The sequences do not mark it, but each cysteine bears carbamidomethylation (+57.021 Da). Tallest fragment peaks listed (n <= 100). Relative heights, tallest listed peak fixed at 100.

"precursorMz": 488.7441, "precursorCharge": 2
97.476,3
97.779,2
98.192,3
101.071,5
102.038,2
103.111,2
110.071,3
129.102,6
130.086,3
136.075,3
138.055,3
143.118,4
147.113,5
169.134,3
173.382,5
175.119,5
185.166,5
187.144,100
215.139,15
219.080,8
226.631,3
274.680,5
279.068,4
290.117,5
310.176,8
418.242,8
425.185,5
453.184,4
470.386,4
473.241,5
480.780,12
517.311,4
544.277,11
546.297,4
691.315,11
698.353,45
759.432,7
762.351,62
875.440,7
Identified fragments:
| m/z | ion |
|---|---|
| 129.102 | y1-H2O |
| 130.086 | y1-NH3 |
| 136.075 | Imm-Y |
| 147.113 | y1 |
| 187.144 | a2 |
| 215.139 | b2 |
| 219.080 | AM(ox) internal |
| 290.117 | AM(ox)A internal |
| 310.176 | y2 |
| 453.184 | AM(ox)AY internal |
| 473.241 | y3 |
| 544.277 | y4 |
| 691.315 | y5 |
| 698.353 | y6-CH4SO |
| 762.351 | y6 |
| 875.440 | y7 |
Putative IDs:
1. TLAM(ox)AYYK (99%)
Formula: C45H69N9O13S; Calculated monoisotopic mass: 975.4736 Da; Precursor error: +0.1 ppm; Intensity explained: 75%; Bond coverage: 7 of 7; Protein's organism: Ferrimicrobium acidiphilum

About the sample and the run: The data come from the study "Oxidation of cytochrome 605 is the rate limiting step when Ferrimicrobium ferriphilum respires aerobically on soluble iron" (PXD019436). The material is from Ferrimicrobium acidiphilum DSM 19497. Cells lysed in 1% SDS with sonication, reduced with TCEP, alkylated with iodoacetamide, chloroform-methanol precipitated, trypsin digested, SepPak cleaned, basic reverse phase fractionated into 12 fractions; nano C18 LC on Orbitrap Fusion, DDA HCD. Conditions of this sample: strain: DSM 19497; material: cells. For digestion, trypsin was used. Recorded with HCD fragmentation (instrument: Orbitrap Fusion).